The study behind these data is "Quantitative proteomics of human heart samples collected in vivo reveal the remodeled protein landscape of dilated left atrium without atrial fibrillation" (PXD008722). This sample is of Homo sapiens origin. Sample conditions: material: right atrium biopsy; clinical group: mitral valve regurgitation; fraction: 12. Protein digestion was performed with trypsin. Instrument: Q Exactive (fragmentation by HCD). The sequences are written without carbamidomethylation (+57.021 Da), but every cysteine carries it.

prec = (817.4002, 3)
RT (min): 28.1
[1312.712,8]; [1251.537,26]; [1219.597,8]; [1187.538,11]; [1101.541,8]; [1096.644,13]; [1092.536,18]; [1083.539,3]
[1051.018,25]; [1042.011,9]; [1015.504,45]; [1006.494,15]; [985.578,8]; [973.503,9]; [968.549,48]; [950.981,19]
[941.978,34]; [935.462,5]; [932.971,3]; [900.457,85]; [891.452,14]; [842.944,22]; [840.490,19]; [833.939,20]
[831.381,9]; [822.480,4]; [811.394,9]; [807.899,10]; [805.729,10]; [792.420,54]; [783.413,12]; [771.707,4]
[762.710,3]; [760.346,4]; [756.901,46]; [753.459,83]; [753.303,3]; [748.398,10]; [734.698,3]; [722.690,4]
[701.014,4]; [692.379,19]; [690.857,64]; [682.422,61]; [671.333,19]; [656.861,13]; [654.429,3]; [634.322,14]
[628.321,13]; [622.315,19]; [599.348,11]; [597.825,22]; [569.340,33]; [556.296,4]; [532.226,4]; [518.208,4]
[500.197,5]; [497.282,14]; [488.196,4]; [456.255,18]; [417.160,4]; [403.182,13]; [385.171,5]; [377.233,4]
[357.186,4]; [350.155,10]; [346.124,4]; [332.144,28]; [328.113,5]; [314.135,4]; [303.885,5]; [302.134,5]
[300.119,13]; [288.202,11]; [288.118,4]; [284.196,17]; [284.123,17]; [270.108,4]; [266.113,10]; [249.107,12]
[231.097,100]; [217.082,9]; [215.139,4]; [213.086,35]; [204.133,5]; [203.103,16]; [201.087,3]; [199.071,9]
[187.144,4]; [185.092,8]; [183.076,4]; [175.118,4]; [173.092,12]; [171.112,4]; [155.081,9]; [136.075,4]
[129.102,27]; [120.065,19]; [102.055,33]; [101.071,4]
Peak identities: immonium Q at 101.07, y1-H2O at 102.06, y1 at 120.07, int AT-H2O at 155.08, int AT at 173.09, int AE-H2O at 183.08, int TD-H2O at 199.07, int AE at 201.09, int TD at 217.08, y2-H2O at 231.10, y2 at 249.11, int TDA-H2O at 270.11, int EAT-H2O at 284.12, int TDA at 288.12, int EAT at 302.13, int DTE-H2O at 328.11, y3-H2O at 332.14, int DTE at 346.12, y3 at 350.16, b3 at 357.19, b7++ at 377.23, y4-H2O at 403.18, int TDAE at 417.16, b4 at 456.26, y5-H2O at 532.23, b5 at 569.34, b11++ at 599.35, a6 at 654.43, b12++ at 656.86, b6 at 682.42, b13++ at 692.38, b7 at 753.46, b14++ at 756.90, b15-H2O++ at 783.41, b15++ at 792.42, prec-H2O+++ at 811.39, b8-H2O at 822.48, b16-H2O++ at 833.94, b8 at 840.49, b16++ at 842.94, b17-H2O++ at 891.45, b17++ at 900.46, b18-H2O++ at 941.98, b18++ at 950.98, b9 at 968.55, b19-H2O++ at 1006.49, b19++ at 1015.50, b20-H2O++ at 1042.01, b20++ at 1051.02, b21-H2O++ at 1092.54, b10 at 1096.64, b21++ at 1101.54, b12 at 1312.71
Interpretation: AREVLLASQKTDAEATDTEATET - 99%
Mods: none
Elemental formula: C100H168N28O43
Precursor error: -1.3 ppm
Intensity explained: 69%
Protein's organism: Homo sapiens
Measured neutral mass: 2449.179 Da
Residues the ladder does not order: A1-E3